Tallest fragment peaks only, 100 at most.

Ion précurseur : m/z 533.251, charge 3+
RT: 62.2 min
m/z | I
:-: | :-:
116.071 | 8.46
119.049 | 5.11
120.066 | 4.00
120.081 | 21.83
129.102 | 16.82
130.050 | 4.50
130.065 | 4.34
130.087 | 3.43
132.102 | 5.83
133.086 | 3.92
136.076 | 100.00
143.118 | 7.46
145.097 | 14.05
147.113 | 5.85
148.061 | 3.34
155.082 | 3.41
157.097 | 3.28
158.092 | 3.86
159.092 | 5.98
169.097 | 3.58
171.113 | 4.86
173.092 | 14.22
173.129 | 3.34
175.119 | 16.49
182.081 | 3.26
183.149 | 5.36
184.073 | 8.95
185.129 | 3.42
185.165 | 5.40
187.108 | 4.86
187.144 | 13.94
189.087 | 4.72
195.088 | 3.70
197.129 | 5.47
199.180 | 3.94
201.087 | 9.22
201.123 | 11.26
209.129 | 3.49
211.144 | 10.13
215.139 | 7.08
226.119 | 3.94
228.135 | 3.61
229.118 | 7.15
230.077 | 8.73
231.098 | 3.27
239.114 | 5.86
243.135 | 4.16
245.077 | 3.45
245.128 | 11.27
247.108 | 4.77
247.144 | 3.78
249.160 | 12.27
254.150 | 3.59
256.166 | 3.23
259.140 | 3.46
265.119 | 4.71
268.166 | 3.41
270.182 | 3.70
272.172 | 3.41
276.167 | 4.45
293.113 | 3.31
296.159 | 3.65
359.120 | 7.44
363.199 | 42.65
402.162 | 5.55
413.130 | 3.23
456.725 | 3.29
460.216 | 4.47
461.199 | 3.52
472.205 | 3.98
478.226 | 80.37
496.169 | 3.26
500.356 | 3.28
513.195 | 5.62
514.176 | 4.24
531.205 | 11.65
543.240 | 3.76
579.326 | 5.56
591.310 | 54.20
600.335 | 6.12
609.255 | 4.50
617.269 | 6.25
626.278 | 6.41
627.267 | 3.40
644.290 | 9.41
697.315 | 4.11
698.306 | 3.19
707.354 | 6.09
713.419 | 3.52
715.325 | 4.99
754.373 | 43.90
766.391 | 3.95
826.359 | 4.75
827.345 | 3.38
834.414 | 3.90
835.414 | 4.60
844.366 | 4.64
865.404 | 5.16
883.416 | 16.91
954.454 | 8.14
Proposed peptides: {"TANDELAEYLDSTR": "confident"}
Molecular formula: C66H104N18O28 | Explained intensity: 65% | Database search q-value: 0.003 | Protein match: Myosin-3 (myo-3, P12844) | Location: 1499-1512 | Protein's organism: Caenorhabditis elegans | Observed mass: 1596.731 Da
Annotated peaks: 136.076 (imm(Y)); 145.097 (a_2); 155.082 (b_2-H2O); 158.092 (y_1-NH3); 173.092 (b_2); 175.119 (y_1); 185.129 (LA internal); 189.087 (ST internal); 201.087 (AE internal); 201.123 (LD-CO internal); 215.139 (EL-CO internal); 229.118 (LD internal); 230.077 (ND internal); 243.135 (EL internal); 245.077 (DE internal); 259.140 (a_3); 265.119 (EY-CO internal); 276.167 (y_2); 293.113 (EY internal); 296.159 (y_5²⁺); 359.120 (NDE internal); 363.199 (y_3); 402.162 (b_4); 460.216 (y_4-H2O); 461.199 (y_4-NH3); 472.205 (NDEL internal); 478.226 (y_4); 513.195 (b_5-H2O); 514.176 (b_5-NH3); 531.205 (b_5); 591.310 (y_5); 626.278 (b_6-H2O); 627.267 (b_6-NH3); 644.290 (b_6); 697.315 (b_7-H2O); 698.306 (b_7-NH3); 715.325 (b_7); 754.373 (y_6); 826.359 (b_8-H2O); 827.345 (b_8-NH3); 844.366 (b_8); 865.404 (y_7-H2O); 883.416 (y_7); 954.454 (y_8)

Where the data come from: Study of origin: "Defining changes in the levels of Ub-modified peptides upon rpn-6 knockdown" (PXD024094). The sample material stems from Caenorhabditis elegans. Protein digestion was performed with trypsin. The peptide ions were fragmented by HCD; the mass spectrometer was Q Exactive HF.